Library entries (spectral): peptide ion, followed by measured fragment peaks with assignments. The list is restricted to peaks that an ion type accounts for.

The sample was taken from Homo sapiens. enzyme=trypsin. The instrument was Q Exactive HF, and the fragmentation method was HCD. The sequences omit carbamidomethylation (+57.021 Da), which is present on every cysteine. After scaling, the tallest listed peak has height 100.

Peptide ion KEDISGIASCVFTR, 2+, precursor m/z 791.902
120.081 [41.6] "immonium F"
175.119 [66.8] "y1"
230.150 [21.6] "a2"
240.134 [30.4] "b2-H2O"
242.149 [50.8] "int GIA"
258.144 [30.7] "b2"
373.173 [31.0] "b3"
458.263 [19.9] "a4"
486.255 [12.3] "b4"
769.367 [29.4] "y6"
782.897 [19.9] "p-H2O^2"
783.398 [37.2] "p-NH3^2"
840.400 [74.7] "y7"
1010.511 [66.4] "y9"
1079.529 [12.1] "y10-H2O"
1097.545 [100.0] "y10"
1210.627 [38.7] "y11"
1325.648 [41.6] "y12"
1454.703 [21.9] "y13"
Confidence: 0.99

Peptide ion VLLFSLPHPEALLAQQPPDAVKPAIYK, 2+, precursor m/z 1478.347
207.125 [7.9] "int PH-CO"
213.160 [14.1] "b2"
235.118 [10.8] "int PH"
282.181 [17.3] "int PAI"
310.141 [6.8] "int PPD"
310.176 [11.8] "y2"
326.244 [10.4] "b3"
381.176 [10.5] "int PPDA"
410.275 [11.5] "int KPAI"
423.262 [4.6] "y3"
480.247 [20.8] "int PPDAV"
542.337 [9.2] "b5-H2O"
560.346 [8.8] "b5"
591.350 [100.0] "y5"
608.337 [34.2] "int PPDAVK"
645.337 [9.6] "int PHPEAL"
719.446 [31.3] "y6"
818.510 [8.1] "y7"
889.537 [62.5] "y8"
907.539 [30.8] "b8"
1069.573 [7.3] "b20^2"
1101.623 [10.8] "y10"
1133.632 [15.1] "b10"
1142.127 [33.9] "y21^2"
1198.682 [93.6] "y11"
1204.657 [12.8] "b11"
1309.724 [11.7] "y12-NH3"
1317.747 [17.6] "b12"
1430.831 [20.6] "b13"
1469.841 [20.1] "p-NH3^2"
1501.889 [14.7] "b14"
1525.824 [17.2] "y14"
1629.927 [21.9] "b15"
1739.994 [7.9] "b16-H2O"
1757.999 [69.1] "b16"
1823.058 [4.8] "y17"
2049.137 [37.9] "y19"
2067.152 [14.8] "b19"
2237.217 [11.9] "b21"
2283.251 [32.6] "y21"
2365.323 [17.0] "b22"
Confidence: 0.99